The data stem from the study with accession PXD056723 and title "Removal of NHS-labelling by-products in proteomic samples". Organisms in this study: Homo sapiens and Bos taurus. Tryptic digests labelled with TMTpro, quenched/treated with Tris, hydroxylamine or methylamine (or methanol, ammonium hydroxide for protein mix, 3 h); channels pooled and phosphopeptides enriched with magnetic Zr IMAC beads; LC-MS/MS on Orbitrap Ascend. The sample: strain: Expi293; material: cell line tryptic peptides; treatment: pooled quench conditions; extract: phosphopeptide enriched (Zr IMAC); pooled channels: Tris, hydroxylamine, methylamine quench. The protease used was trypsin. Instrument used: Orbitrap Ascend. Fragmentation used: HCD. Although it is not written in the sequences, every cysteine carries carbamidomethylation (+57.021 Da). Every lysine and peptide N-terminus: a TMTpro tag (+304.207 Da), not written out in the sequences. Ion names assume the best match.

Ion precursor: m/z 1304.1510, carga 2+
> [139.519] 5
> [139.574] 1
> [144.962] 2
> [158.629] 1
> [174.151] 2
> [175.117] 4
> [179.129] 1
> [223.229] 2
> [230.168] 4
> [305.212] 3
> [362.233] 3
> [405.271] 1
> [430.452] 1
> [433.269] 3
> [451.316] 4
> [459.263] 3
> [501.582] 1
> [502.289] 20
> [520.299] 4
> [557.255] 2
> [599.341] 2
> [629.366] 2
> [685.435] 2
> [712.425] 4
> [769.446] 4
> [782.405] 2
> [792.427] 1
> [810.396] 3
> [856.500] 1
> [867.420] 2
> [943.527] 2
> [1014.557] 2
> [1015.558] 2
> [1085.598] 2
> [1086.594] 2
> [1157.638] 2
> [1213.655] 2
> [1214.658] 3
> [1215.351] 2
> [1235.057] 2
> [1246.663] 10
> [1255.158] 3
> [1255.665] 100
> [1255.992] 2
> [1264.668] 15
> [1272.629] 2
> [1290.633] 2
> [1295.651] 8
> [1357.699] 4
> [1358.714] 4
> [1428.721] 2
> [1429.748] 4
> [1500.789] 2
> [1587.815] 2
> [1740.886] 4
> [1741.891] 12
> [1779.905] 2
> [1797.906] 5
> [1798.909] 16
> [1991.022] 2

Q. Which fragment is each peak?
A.
175.117,y1
459.263,y5
629.366,y7
856.500,y10
943.527,y11
1014.557,y12
1085.598,y13
1213.655,y15
1357.699,y17
1740.886,y22
1797.906,y23
362.233,b1
433.269,b2
810.396,b5
867.420,b6
1779.905,y23-18
1991.022,y25-17
502.289,b3-98
599.341,b4-98
712.425,b5-98
769.446,b6-98
405.271,a2
782.405,a5
1255.158,parent-98^2+
1295.651,parent-17^2+
305.212,whole tag
1015.558,y12 isotope
1086.594,y13 isotope
1214.658,y15 isotope
1358.714,y17 isotope

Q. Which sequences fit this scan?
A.
1) GAS(ph)PLGPGSAAGSGAAASGGLGLGLGGR (confidence 0.99)

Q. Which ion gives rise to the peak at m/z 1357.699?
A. The signal at m/z 1357.699 corresponds to y17, namely the last 17 residues (GSGAAASGGLGLGLGGR), charge 1+.

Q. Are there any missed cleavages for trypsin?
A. It has none.

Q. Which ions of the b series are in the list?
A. b1, b2, b5 and b6.